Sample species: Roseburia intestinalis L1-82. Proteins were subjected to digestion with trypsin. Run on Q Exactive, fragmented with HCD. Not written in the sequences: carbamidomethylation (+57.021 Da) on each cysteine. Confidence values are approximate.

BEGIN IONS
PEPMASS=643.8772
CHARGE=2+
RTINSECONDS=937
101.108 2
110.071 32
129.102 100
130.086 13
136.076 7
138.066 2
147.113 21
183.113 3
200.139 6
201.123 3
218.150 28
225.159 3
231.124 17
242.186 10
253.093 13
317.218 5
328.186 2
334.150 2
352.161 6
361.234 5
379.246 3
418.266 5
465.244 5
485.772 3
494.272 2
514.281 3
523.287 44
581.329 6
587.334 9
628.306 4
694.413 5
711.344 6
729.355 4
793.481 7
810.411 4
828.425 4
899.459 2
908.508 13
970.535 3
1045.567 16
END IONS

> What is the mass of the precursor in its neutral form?
A neutral mass of 1285.740 Da follows from (m/z − 1.00728) × 2.

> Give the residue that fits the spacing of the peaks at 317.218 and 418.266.
Spacing 101.048 -> threonine (T), residue mass 101.048.

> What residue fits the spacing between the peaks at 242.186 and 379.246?
For a gap of 137.060, the match is histidine (H), with residue mass 137.059.

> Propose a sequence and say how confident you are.
IKHDVLYTVAK
Estimated confidence: 99%

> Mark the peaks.
- 147.113: y1
- 218.150: y2
- 317.218: y3
- 418.266: y4
- 581.329: y5
- 694.413: y6
- 793.481: y7
- 908.508: y8
- 1045.567: y9
- 523.287: y9²⁺
- 587.334: y10²⁺
- 242.186: b2
- 379.246: b3
- 494.272: b4
- 970.535: b8
- 485.772: b8²⁺
- 129.102: y1-H2O
- 130.086: y1-NH3
- 200.139: y2-H2O
- 201.123: y2-NH3
- 514.281: y9-H2O²⁺
- 225.159: b2-NH3
- 361.234: b3-H2O
- 253.093: internal HD
- 328.186: internal DVL
- 352.161: internal HDV
- 465.244: internal HDVL
- 101.108: immonium K
- 110.071: immonium H
- 136.076: immonium Y

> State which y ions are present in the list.
y1, y2, y3, y4, y5, y6, y7, y8, y9 and y10.